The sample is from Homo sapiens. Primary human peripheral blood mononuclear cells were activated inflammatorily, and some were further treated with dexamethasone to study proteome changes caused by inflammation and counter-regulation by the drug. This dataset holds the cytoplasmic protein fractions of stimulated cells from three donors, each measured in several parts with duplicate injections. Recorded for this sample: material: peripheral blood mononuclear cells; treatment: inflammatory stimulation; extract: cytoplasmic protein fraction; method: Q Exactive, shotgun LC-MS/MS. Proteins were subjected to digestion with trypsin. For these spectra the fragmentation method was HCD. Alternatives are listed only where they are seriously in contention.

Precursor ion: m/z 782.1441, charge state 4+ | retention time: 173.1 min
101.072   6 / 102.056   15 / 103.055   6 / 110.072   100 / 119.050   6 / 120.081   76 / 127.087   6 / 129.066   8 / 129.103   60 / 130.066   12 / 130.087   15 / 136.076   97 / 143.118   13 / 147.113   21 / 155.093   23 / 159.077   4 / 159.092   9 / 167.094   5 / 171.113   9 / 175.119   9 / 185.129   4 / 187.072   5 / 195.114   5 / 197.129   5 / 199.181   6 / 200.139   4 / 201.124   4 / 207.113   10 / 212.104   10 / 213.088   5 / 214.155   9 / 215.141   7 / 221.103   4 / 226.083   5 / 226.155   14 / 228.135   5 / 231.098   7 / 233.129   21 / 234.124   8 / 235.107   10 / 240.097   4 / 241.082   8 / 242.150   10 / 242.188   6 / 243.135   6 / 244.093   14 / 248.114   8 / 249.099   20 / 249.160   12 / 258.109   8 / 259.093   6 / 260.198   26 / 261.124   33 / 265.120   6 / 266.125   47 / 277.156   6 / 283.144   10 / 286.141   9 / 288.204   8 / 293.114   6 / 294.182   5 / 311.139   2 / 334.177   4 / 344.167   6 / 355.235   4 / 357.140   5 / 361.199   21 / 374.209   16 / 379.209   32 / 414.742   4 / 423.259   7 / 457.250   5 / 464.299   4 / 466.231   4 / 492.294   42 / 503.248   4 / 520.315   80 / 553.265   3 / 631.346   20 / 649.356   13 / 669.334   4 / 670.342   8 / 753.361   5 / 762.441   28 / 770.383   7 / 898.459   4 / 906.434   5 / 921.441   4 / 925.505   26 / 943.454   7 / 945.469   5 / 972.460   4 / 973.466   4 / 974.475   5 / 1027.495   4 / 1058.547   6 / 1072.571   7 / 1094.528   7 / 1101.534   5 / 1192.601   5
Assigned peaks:
| m/z | ion |
|---|---|
| 101.072 | imm. Q |
| 102.056 | imm. E |
| 110.072 | imm. H |
| 120.081 | imm. F |
| 129.103 | y1-H2O |
| 130.087 | y1-NH3 |
| 136.076 | imm. Y |
| 147.113 | y1 |
| 159.092 | imm. W |
| 214.155 | int QI-CO |
| 215.141 | int LE-CO |
| 226.083 | int EN-H2O |
| 226.155 | int PK |
| 231.098 | int EE-CO |
| 233.129 | int PY-CO |
| 240.097 | int EQ-H2O |
| 241.082 | int EE-H2O |
| 242.150 | int QI |
| 242.188 | y2-H2O |
| 243.135 | int LE |
| 244.093 | int EN |
| 248.114 | b2-H2O |
| 249.099 | b2-NH3 |
| 249.160 | int YL-CO |
| 258.109 | int EQ |
| 259.093 | int EE |
| 260.198 | y2 |
| 261.124 | int PY |
| 265.120 | int YE-CO |
| 266.125 | b2 |
| 277.156 | int YL |
| 283.144 | int FY-CO |
| 293.114 | int YE |
| 311.139 | int FY |
| 355.235 | int QIL |
| 361.199 | b3-H2O |
| 374.209 | int PYL |
| 379.209 | b3 |
| 414.742 | b7-H2O^2 |
| 423.259 | y3 |
| 464.299 | a4 |
| 492.294 | b4 |
| 503.248 | int YLEP |
| 520.315 | y4 |
| 553.265 | int FYLE |
| 649.356 | y5 |
| 669.334 | int PKEQW |
| 762.441 | y6 |
| 770.383 | int PKEQWT |
| 925.505 | y7 |
| 974.475 | y15-H2O^2 |
| 1072.571 | y8 |
Rank 1: HQILPKEQWTKYEEENFYLEPYLK [0.99]
Modified residues: none; Molecular formula: C148H213N33O42; Theoretical neutral mass: 3124.5546 Da; Share of listed intensity explained: 76%; Protein match: Cytochrome b-c1 complex subunit 7 (UQCRB, P14927); Location: 73-96; Residues the ladder does not order: H1-Q2, P5-N16